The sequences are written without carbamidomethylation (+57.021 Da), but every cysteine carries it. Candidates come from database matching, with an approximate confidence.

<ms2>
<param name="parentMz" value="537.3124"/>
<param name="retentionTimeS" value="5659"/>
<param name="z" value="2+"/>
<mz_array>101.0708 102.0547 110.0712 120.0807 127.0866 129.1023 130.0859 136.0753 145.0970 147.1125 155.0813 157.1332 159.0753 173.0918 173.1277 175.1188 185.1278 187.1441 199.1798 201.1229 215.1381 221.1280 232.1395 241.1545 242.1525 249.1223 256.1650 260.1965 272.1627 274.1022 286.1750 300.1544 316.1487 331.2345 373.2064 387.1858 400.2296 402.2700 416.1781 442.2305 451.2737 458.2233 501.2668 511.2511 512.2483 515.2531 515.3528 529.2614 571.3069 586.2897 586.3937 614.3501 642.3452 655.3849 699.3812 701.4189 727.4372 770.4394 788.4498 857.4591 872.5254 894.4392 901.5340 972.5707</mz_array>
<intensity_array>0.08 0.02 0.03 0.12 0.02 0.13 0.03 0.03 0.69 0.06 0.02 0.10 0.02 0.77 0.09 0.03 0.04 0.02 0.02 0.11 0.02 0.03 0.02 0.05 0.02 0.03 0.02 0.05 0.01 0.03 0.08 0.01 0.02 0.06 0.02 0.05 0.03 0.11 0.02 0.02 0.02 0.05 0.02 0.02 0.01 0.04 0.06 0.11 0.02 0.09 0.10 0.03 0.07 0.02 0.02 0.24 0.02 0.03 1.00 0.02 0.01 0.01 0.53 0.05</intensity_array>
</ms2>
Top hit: TAISDAIAALK, 99%
Modified residues: none
Formula: C47H84N12O16
Precursor error: -2.4 ppm
Explained intensity: 79%
Bonds covered: 10 of 10
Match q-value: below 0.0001
Ion assignments:
129.1023	y1-H2O
130.0859	y1-NH3
145.0970	a2
147.1125	y1
155.0813	b2-H2O
157.1332	int AI-CO
173.0918	b2
173.1277	int IS-CO
185.1278	int AI
201.1229	int IS
256.1650	int AIA
260.1965	y2
272.1627	int AIS
274.1022	int SDA
286.1750	b3
300.1544	int DAI
316.1487	int ISD
331.2345	y3
373.2064	b4
387.1858	int AISD
402.2700	y4
451.2737	y9(2+)
515.3528	y5
586.3937	y6
701.4189	y7
770.4394	y8-H2O
788.4498	y8
901.5340	y9
972.5707	y10

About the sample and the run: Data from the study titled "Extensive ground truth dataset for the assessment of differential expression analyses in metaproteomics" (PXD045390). The proteins underwent trypsin digestion. The peptide ions were fragmented by HCD; the mass spectrometer was Orbitrap Exploris 480.